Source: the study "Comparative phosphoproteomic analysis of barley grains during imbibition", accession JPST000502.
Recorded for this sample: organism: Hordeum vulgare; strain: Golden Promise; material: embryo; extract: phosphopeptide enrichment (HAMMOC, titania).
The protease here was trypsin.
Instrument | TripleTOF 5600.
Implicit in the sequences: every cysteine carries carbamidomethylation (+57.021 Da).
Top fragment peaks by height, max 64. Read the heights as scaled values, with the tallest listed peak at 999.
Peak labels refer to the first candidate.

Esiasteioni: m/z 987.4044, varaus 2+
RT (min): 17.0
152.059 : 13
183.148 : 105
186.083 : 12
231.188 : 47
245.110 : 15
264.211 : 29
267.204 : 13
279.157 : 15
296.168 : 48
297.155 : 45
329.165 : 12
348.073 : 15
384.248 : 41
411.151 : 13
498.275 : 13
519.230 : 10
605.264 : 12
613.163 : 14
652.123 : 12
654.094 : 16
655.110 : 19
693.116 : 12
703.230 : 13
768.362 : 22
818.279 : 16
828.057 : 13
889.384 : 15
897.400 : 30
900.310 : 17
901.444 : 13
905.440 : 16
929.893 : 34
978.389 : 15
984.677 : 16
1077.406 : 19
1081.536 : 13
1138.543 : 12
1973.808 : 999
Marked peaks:
768.362  y6
897.400  y7
929.893  y14++
1077.406  b8
703.230  b5-NH3
978.389  precursor-H2O++
1973.808  precursor
Rank 1: DRCCQELDEAPQHCR (confidence 60%)
Measured neutral mass: 1972.794 Da